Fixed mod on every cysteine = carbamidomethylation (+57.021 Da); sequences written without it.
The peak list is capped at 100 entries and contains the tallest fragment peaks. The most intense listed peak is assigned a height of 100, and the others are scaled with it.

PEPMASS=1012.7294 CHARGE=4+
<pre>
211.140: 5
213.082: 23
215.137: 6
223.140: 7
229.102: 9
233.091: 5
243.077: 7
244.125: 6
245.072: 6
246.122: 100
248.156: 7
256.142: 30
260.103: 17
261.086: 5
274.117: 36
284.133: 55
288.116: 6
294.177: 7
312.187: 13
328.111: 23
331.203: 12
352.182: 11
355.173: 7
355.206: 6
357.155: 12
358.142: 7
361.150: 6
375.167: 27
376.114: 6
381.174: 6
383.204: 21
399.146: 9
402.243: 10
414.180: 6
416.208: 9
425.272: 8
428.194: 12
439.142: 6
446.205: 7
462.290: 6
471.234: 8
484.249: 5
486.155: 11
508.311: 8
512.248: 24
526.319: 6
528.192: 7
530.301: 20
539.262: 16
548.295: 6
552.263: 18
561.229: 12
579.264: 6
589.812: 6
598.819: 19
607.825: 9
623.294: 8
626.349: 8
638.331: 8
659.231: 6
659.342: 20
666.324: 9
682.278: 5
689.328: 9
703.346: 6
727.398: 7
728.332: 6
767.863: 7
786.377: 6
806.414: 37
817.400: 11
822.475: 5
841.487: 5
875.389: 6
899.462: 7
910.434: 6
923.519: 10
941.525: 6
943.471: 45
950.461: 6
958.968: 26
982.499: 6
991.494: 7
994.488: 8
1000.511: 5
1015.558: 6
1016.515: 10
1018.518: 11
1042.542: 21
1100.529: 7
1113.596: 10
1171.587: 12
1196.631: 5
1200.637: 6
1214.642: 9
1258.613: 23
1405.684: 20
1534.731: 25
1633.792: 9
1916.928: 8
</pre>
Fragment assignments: 331.203 is y3 +GVR, 402.243 is y4 +A, 530.301 is y5 +Q, 659.342 is y6 +E, 806.414 is y7 +F, 943.471 is y8 +H, 1042.542 is y9 +V, 1171.587 is y10 +E, 1258.613 is y11 +S, 1405.684 is y12 +F, 703.346 is y12^2+, 1534.731 is y13 +E, 767.863 is y13^2+, 512.248 is y13^3+, 1633.792 is y14 +V, 817.400 is y14^2+, 910.434 is y15^2+ +W, 1916.928 is y16 +P, 958.968 is y16^2+, 994.488 is y17^2+ +A, 1100.529 is y19^2+ +PD, 274.117 is b2 +CI, 375.167 is b3 +T, 446.205 is b4 +A, 561.229 is b5 +D, 689.328 is b6 +K, 786.377 is b7 +P, 899.462 is b8 +L, 1000.511 is b9 +T, 1113.596 is b10 +L, 1214.642 is b11 +T, 607.825 is b11^2+, 950.461 is y16-NH3^2+, 357.155 is b3-H2O, 428.194 is b4-H2O, 982.499 is b9-H2O, 548.295 is b10-H2O^2+, 1196.631 is b11-H2O, 598.819 is b11-H2O^2+, 246.122 is a2, 215.137 is internal IT, 288.116 is internal TAD, 328.111 is internal DPD, 355.173 is internal APW, 361.150 is internal TMQ, 376.114 is internal MED, 381.174 is internal PDAP, 383.204 is internal PWV, 425.272 is internal PLTL, 526.319 is internal PLTLT, 666.324 is internal PDAPWV
Possible identities:
- CITADKPLTLTMQMEDPDAPWVEFSEVHFEQAGVR 0.99
Monoisotopic mass: 4046.8853 Da
Precursor error: +0.8 ppm
Explained intensity: 62%
Bonds covered: 26 of 34
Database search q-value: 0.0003
Taxon: Pseudomonas phage
Precursor neutral mass: 4046.888 Da

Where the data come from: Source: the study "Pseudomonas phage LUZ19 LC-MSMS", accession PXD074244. Organism of origin: Pseudomonas phage LUZ19. The peptides result from digestion with trypsin. Run on impact II.